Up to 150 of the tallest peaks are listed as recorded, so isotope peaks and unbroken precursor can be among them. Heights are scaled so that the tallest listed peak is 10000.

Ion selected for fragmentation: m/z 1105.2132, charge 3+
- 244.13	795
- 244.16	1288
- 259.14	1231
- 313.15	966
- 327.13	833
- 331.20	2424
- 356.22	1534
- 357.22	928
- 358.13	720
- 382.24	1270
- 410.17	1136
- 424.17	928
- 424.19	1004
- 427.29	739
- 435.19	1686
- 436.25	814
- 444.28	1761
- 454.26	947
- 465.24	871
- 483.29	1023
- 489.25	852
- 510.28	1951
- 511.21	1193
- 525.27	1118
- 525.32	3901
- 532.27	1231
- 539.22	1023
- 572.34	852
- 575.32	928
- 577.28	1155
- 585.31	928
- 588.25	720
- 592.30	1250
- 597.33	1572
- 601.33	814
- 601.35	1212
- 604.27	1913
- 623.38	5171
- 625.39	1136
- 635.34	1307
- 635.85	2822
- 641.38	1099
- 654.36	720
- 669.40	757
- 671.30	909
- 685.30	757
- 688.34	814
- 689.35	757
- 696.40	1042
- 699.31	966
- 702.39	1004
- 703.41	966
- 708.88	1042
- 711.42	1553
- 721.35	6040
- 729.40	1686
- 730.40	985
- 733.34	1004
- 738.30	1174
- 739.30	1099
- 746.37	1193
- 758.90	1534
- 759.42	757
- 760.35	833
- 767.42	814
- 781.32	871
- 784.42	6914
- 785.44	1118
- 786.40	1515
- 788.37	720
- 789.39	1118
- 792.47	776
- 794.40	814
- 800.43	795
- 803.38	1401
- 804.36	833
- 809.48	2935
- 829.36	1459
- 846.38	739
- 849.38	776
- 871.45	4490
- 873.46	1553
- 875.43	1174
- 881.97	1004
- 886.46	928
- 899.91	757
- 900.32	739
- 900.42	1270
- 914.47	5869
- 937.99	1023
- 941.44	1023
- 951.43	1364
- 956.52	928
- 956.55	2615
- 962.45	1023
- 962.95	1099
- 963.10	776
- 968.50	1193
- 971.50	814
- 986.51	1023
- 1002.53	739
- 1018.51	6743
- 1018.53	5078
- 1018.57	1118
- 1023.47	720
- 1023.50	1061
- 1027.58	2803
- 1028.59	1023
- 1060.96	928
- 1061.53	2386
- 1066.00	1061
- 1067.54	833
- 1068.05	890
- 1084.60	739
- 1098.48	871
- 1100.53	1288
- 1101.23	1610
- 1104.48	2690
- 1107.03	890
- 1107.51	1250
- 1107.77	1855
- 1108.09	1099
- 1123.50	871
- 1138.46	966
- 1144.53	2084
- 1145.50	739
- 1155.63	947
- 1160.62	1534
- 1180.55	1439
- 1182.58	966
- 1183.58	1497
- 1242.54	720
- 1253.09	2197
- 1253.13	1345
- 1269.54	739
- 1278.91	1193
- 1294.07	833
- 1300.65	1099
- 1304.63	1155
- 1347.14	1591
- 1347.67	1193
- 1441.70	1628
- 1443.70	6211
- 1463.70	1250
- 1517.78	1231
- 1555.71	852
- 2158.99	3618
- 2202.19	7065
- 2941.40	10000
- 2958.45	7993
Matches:
  ELIPAVSVFAGANFVGADNPYYFSPDGAISPK 0.90
Modifications: none
Molecular formula: C155H225N35O46
Intensity explained: 33%
Bond coverage: 16 of 31
Source protein: Putative MetA-pathway of phenol degradation (SAMN05444388_105168, A0A1M5NYD2)
Precursor neutral mass: 3312.618 Da
Annotation: 244.16 [y2], 327.13 [int DNP], 331.20 [y3], 356.22 [b3], 358.13 [int GADN], 424.19 [int PYY], 444.28 [y4], 454.26 [int PAVSV], 572.34 [y6], 601.33 [int PAVSVF], 623.38 [b6], 721.35 [y13(2+)], 784.42 [y8], 809.48 [b8], 871.45 [y9], 899.91 [y17(2+)], 900.42 [y17(2+) iso1], 956.55 [b9], 1018.53 [y10], 1027.58 [b10], 1084.60 [b11], 1107.03 [y21-NH3(2+)], 1155.63 [b12], 1253.09 [y24(2+)], 1441.70 [y13], 2158.99 [y20], 2941.40 [y29-NH3], 2958.45 [y29]

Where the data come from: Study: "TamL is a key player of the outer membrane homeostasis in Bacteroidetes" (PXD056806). Sample species: Flavobacterium johnsoniae. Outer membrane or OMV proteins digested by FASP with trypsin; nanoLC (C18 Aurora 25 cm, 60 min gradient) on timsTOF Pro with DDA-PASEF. Experimental condition: medium: CYE medium. Enzyme used for proteolysis: trypsin. Run on timsTOF Pro.